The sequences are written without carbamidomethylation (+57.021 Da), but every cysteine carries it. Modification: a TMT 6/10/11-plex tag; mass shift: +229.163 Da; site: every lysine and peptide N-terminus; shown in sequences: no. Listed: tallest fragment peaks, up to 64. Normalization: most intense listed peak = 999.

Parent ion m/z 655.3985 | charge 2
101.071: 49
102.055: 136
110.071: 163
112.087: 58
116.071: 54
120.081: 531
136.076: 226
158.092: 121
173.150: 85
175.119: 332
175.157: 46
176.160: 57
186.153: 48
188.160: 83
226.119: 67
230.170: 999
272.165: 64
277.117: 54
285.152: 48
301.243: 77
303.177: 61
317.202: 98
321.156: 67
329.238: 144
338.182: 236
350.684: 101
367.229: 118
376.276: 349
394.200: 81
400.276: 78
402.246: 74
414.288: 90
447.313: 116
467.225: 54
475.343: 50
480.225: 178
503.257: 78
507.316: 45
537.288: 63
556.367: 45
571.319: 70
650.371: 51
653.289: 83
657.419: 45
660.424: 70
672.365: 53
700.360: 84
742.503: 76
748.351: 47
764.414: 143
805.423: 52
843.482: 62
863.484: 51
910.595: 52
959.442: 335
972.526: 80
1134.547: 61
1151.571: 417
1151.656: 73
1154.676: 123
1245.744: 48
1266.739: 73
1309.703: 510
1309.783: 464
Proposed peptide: SYGLNVAK
Match probability: 90%
Other candidates: nothing close
Modifications: only the fixed ones
Elemental formula: C54[13C]8H102N12[15N]2O16
Calculated monoisotopic mass: 1308.7807 Da
Protein: DNA mismatch repair protein Msh3 (MSH3, P20585)
Residues: 1067-1074
Observed mass: 1308.782 Da
Residues the ladder does not order: Y2-G3
Labelled peaks:
Imm-Y	136.076
whole tag	230.170
b1	317.202
y1	376.276
y2	447.313
b3	537.288
b4	650.371
y4	660.424
b5	764.414
b6	863.484
p	1309.783

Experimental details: The sample material stems from Homo sapiens. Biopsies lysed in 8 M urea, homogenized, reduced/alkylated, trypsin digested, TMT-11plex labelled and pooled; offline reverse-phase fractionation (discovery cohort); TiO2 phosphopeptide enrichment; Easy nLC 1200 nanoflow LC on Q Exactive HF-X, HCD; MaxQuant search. Sample conditions: material: esophageal biopsy; multiplexed: Barrett's esophagus, paired adjacent normal and non-Barrett's control biopsies. Proteolysis: trypsin. The instrument was Q Exactive HF-X. Where isotope peaks gave a fragment's charge, it was converted to its singly charged m/z.